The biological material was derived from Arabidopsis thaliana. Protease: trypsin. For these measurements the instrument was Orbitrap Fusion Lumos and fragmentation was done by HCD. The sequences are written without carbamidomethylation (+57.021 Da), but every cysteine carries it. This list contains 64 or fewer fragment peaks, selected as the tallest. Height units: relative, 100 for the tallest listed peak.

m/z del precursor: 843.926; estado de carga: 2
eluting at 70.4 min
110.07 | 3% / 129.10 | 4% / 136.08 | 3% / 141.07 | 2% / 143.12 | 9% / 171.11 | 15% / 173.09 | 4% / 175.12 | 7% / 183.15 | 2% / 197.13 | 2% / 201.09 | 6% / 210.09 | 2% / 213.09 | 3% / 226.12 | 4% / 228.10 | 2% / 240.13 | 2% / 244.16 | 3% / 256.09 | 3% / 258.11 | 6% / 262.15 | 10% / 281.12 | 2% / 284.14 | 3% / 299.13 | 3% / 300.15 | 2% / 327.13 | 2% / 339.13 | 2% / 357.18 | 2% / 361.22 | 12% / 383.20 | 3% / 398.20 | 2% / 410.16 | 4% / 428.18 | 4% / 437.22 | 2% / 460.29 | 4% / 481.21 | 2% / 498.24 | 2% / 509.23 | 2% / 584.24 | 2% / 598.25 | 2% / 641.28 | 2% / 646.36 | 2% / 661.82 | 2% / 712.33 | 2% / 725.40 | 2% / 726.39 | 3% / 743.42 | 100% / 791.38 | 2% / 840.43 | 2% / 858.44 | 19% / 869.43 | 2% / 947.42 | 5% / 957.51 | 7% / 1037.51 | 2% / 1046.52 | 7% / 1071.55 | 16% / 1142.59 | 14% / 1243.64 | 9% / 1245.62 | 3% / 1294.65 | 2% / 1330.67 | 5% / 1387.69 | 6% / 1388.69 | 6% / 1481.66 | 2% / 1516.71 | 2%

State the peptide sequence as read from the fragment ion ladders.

Converting the precursor at m/z 843.926 (2+) to neutral mass gives 1685.837 Da.

y-ion series, C-terminus onward, starting at 19.018 (water plus a proton):
y1 175.12: +156.10 = R
y2 262.15: +87.03 = S
y3 361.22: +99.07 = V
y4 460.29: +99.07 = V
y5 646.36: +186.07 = W
y6 743.42: +97.06 = P
y7 858.44: +115.02 = D
y8 957.51: +99.07 = V
y9 1071.55: +114.04 = N
y10 1142.59: +71.04 = A
y11 1243.64: +101.05 = T
y12 1330.67: +87.03 = S
y13 1387.69: +57.02 = G
From the final y ion to the full peptide (MH+): 299.15 = possibly L/I + W

Here is the b series, read from the N-terminus and starting from a proton (1.007):
b2 171.11: +170.10 = possibly A + V, or G + L/I
b3 300.15: +129.04 = E
b4 357.18: +57.03 = G

These singly charged ions give only part of the sequence: <170.10>EGSTANVDPWVVSR.

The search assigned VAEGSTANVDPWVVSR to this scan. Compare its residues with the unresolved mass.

Gap 170.10 -> VA (170.106)
Total: 1685.837 Da calculated, 1685.837 Da from the precursor.

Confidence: 99%
Annotation:
143.12,a2
171.11,b2
173.09,int(TA)
175.12,y1
201.09,int(AE)
213.09,int(DP)
258.11,int(AEG)
262.15,y2
284.14,int(PW)
300.15,b3
357.18,b4
361.22,y3
383.20,int(PWV)
460.29,y4
646.36,y5
712.33,b8-H2O
725.40,y6-H2O
726.39,y6-NH3
743.42,y6
840.43,y7-H2O
858.44,y7
957.51,y8
1071.55,y9
1142.59,y10
1243.64,y11
1330.67,y12
1387.69,y13
1388.69,y13 isotope